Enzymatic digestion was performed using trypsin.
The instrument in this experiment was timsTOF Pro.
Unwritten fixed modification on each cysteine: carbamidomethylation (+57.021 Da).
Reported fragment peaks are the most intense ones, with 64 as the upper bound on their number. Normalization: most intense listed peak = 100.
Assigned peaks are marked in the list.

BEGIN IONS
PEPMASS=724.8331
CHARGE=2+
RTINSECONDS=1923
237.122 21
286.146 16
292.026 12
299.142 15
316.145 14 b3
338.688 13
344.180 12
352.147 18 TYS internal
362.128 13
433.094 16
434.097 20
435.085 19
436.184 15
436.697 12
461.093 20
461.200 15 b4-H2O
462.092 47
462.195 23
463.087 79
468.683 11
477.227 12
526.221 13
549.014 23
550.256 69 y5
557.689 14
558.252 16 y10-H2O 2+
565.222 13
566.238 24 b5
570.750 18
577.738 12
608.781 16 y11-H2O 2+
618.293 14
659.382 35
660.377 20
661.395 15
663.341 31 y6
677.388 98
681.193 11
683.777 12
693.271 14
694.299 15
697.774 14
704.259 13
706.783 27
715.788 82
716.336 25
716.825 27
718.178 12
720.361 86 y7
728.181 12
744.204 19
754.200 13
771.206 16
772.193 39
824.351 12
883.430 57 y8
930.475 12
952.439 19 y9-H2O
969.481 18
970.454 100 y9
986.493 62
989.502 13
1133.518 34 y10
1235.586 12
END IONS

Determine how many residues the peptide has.
Length: 13 residues.

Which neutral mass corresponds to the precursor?
1447.652 Da, obtained as 2 × (m/z − 1.00728).

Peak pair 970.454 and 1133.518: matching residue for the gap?
Observed 163.064, residue mass 163.063, matched to tyrosine (Y).

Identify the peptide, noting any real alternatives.
DVTYSYGLGSCVK (very strong, 99%)

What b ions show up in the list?
b3 and b5.

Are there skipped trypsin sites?
None present.